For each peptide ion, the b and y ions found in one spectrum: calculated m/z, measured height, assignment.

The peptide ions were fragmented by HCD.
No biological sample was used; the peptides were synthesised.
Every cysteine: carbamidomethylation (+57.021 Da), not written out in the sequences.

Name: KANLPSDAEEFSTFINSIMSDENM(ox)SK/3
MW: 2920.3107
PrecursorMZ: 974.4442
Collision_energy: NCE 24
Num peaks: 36
147.113 5 y(1)
234.145 11 y(2)
314.182 2 b(3)
381.180 5 y(3)
427.266 25 b(4)
495.223 10 y(4)
528.254 3 b(10) 2+
601.788 11 b(11) 2+
624.266 6 y(5)
645.304 3 b(12) 2+
692.808 3 y(12) 2+
695.828 7 b(13) 2+
726.378 5 b(7)
739.293 16 y(6)
769.362 14 b(14) 2+
797.415 5 b(8)
825.904 14 b(15) 2+
826.325 45 y(7)
882.926 10 b(16) 2+
926.458 37 b(9)
957.365 100 y(8)
982.984 7 b(18) 2+
1048.504 6 b(19) 2+
1055.500 16 b(10)
1070.449 24 y(9)
1157.481 27 y(10)
1202.569 11 b(11)
1271.524 40 y(11)
1289.601 7 b(12)
1344.594 3 b(24) 2+
1384.608 16 y(12)
1390.649 6 b(13)
1531.677 5 y(13)
1537.717 12 b(14)
1632.724 3 y(14)
1650.801 6 b(15)

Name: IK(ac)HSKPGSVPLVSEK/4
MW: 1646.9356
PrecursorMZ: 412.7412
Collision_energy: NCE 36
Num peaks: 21
147.113 53 y(1)
276.155 21 y(2)
284.197 35 b(2)
318.695 1 b(5) 2+
336.700 17 y(6) 2+
363.187 100 y(3)
367.221 5 b(6) 2+
395.732 4 b(7) 2+
421.256 31 b(3)
439.248 15 b(8) 2+
458.261 2 y(9) 2+
462.256 76 y(4)
488.782 25 b(9) 2+
508.288 11 b(4)
537.309 2 b(10) 2+
575.340 35 y(5)
636.383 8 b(5)
672.393 18 y(6)
733.436 3 b(6)
877.489 4 b(8)
976.557 1 b(9)

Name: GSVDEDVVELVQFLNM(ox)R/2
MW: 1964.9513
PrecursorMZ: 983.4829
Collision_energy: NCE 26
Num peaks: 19
175.119 22 y(1)
359.156 14 b(4)
436.197 45 y(3)
549.281 18 y(4)
603.226 14 b(6)
696.350 41 y(5)
702.294 32 b(7)
801.362 26 b(8)
824.408 91 y(6)
911.456 11 y(15) 2+
923.477 72 y(7)
930.405 21 b(9)
1036.561 58 y(8)
1043.489 19 b(10)
1142.558 13 b(11)
1165.603 91 y(9)
1264.672 100 y(10)
1363.740 26 y(11)
1722.837 35 y(14)